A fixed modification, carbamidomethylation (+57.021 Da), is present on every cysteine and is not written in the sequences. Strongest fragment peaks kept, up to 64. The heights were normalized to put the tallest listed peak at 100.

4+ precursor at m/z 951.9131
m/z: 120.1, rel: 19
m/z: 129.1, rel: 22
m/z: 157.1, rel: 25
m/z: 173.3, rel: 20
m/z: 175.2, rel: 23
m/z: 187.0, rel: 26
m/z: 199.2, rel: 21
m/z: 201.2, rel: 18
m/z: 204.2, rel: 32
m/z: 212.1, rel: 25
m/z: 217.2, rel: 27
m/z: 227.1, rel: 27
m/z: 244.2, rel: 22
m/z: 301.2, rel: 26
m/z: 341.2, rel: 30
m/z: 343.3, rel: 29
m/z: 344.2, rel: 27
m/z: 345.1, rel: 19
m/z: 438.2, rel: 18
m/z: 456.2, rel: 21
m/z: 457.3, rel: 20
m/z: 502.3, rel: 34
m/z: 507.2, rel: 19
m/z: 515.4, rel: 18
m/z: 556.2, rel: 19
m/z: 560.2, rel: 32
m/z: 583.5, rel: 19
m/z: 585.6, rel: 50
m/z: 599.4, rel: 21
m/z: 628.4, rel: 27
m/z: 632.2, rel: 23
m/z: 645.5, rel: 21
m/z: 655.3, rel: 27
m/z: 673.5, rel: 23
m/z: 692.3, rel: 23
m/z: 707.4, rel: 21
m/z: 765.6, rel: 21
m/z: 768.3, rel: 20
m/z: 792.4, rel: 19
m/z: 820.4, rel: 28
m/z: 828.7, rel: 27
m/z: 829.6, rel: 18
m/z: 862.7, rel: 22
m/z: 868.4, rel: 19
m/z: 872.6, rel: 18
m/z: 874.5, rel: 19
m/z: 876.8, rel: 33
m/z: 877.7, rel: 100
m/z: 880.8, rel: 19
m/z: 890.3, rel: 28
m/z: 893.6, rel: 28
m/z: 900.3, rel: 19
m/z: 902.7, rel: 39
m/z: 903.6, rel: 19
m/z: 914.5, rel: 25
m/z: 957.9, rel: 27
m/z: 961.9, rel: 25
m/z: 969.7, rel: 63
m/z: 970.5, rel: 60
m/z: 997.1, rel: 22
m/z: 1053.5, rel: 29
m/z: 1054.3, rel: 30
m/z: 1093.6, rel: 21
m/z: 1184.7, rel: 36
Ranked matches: unidentified
Measured neutral mass: 3803.623 Da

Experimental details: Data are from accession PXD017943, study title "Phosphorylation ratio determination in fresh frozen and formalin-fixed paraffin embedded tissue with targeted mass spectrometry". The sample derives from Homo sapiens. Recorded for this sample: material: fresh frozen brain tissue; clinical group: normal brain. The peptides were measured on Orbitrap Fusion Lumos. Fragment masses are of low resolution, good to about 0.5 m/z.